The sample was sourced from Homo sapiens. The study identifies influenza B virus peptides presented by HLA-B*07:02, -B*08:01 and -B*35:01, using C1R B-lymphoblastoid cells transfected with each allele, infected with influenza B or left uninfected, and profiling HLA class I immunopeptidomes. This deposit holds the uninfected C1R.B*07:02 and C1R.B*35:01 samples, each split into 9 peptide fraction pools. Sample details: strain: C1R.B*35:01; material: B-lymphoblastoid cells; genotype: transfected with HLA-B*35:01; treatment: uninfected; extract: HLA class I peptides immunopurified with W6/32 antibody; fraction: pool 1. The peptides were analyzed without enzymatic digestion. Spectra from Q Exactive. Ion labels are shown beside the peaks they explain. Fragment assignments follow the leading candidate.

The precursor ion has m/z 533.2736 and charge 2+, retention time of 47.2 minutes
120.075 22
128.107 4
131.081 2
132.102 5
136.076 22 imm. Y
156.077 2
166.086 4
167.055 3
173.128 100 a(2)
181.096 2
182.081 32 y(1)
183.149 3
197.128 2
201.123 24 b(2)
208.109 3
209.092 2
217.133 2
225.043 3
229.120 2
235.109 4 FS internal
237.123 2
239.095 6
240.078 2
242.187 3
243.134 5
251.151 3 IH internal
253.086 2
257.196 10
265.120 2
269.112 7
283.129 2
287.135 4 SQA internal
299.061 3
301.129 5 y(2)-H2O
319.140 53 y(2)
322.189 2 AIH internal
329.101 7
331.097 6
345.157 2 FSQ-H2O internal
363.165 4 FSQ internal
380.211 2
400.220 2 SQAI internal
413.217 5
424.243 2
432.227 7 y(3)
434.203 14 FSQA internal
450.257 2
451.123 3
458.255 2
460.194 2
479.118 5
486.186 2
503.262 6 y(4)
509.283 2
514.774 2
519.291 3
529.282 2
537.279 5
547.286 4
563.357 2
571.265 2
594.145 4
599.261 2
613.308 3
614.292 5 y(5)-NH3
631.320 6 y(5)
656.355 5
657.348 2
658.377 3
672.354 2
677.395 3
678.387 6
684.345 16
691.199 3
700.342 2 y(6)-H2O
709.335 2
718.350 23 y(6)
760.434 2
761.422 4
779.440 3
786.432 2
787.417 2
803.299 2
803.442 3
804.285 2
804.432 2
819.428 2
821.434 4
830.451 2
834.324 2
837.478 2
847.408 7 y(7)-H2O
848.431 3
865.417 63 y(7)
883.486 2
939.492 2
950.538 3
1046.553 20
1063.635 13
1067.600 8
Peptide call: TVFSQAIHY
Estimated probability: 99%
Mods: none; Calculated monoisotopic mass: 1064.5291 Da; Intensity explained: 57%; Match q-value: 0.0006; Observed mass: 1064.533 Da